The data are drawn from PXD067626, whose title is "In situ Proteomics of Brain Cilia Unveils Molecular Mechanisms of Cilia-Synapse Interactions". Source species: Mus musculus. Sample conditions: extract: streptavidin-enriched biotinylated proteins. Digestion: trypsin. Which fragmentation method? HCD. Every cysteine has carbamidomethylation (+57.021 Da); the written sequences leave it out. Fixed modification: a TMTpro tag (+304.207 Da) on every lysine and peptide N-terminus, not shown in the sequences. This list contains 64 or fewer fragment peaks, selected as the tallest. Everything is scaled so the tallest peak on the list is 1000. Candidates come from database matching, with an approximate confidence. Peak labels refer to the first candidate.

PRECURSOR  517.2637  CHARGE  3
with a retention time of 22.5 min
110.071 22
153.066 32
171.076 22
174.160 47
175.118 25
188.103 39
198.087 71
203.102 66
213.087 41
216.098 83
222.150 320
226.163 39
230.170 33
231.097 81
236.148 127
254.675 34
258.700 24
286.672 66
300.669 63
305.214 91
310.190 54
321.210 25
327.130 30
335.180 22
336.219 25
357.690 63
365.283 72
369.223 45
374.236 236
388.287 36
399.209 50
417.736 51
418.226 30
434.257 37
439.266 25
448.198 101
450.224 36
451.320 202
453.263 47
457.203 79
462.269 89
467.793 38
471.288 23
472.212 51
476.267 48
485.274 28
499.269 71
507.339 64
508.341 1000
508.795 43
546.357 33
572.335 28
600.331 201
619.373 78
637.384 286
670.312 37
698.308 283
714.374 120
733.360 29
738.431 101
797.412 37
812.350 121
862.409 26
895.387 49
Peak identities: {"y1 +K": 451.320, "y1^2": 226.163, "y2 +G": 508.341, "y2^2": 254.675, "y3 +E": 637.384, "y4 +T": 738.431, "b1 +S[Phospho]": 472.212, "b3 +PE": 698.308, "b4 +N": 812.350, "y3-18": 619.373, "y3-18^2": 310.190, "y5-18^2": 417.736, "y5-17^2": 418.226, "b2-98": 471.288, "b3-98": 600.331, "b4-98": 714.374, "b5-18": 895.387, "a3": 670.312, "internal NT-28": 188.103, "internal NT-18": 198.087, "internal TE-28": 203.102, "internal TE-18": 213.087, "internal NT": 216.098, "internal TE": 231.097, "intact tag": 305.214}
Top candidate: S[Phospho]PENTEGK (99%)
Molecular formula: C50[13C]14H107N12[15N]4O25P
Matched intensity: 59%
Backbone bonds with an ion: 6 of 7
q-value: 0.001
Organism: Mus musculus
Precursor neutral mass: 1548.769 Da
Residues whose order the peaks leave open: P2-E3